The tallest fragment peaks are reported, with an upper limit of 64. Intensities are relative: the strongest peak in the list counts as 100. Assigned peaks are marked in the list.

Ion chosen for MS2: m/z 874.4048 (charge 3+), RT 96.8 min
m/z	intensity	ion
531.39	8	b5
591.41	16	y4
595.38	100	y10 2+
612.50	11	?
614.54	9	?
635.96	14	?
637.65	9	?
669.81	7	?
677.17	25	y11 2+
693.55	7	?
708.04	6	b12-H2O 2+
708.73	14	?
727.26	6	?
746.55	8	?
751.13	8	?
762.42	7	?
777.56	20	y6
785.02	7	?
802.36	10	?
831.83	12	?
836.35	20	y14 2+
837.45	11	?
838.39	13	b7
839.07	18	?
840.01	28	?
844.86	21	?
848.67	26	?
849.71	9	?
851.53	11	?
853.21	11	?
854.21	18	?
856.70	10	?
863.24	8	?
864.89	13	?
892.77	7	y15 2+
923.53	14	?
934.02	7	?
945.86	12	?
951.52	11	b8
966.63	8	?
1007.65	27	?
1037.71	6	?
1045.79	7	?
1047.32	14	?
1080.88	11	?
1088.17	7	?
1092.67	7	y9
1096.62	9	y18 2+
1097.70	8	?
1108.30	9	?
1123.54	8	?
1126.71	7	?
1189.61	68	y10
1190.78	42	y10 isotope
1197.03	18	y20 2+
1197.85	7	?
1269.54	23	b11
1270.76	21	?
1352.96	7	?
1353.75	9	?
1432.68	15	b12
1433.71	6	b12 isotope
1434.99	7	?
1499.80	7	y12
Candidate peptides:
1) [+43.0058]-SVSLTC[+57.0215]M[+15.9949]INGFYPSDISVEWEK - 0.85
PTMs: carbamylation on the N-terminus, carbamidomethylation on C6 and oxidation on M7; Calculated mass: 2620.1825 Da; Precursor mass error: +3.8 ppm; Explained intensity: 45%; Backbone bonds with an ion: 11 of 21; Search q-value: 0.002; Observed mass: 2620.193 Da

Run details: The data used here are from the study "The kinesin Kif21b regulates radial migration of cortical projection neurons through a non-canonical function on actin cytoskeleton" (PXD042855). Species: Mus musculus. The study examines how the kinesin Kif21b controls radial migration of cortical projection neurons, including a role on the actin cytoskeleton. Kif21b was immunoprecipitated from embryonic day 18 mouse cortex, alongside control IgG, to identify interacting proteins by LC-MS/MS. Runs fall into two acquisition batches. Sample conditions: material: brain cortex; time: embryonic day 18. Peptides were generated by digestion with trypsin. MS instrument: Orbitrap Exploris 480 | fragmentation: CID. Fragment m/z values are accurate only to about 0.5.